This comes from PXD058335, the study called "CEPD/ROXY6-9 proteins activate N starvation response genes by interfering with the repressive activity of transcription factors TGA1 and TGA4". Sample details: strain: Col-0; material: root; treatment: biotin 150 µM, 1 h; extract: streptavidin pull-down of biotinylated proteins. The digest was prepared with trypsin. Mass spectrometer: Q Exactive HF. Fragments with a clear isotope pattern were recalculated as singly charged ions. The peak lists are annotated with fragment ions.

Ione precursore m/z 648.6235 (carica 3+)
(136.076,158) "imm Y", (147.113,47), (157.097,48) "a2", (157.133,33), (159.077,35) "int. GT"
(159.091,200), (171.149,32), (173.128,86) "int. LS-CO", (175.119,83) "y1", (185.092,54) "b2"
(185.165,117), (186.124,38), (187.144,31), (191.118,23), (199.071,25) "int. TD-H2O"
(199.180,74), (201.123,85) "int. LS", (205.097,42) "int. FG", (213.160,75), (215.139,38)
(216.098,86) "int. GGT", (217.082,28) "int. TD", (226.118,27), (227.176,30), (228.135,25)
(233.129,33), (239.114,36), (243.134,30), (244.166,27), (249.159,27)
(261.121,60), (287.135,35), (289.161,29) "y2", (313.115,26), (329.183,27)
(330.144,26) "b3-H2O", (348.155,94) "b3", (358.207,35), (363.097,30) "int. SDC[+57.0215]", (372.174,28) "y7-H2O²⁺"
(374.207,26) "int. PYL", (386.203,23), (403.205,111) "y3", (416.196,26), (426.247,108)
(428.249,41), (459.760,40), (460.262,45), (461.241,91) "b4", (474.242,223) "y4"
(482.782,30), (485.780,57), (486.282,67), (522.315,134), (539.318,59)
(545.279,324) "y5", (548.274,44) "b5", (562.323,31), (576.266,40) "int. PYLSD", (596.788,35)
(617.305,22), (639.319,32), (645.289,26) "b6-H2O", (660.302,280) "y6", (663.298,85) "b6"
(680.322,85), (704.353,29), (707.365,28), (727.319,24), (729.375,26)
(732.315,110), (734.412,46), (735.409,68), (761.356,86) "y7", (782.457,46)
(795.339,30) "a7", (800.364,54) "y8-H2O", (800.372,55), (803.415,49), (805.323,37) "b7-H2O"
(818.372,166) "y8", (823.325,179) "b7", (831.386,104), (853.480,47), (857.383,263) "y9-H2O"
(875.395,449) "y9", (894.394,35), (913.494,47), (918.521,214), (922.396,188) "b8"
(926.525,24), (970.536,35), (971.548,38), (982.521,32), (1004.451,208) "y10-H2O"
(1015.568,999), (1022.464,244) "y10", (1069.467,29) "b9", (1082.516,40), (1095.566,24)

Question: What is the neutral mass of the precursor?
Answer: It comes to 1942.849 Da, via (m/z − 1.00728) × 3.

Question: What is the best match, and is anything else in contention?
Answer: SPYLSDC[+57.0215]VFGGTDAANNR, probability 99%

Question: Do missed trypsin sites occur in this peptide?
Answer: None present.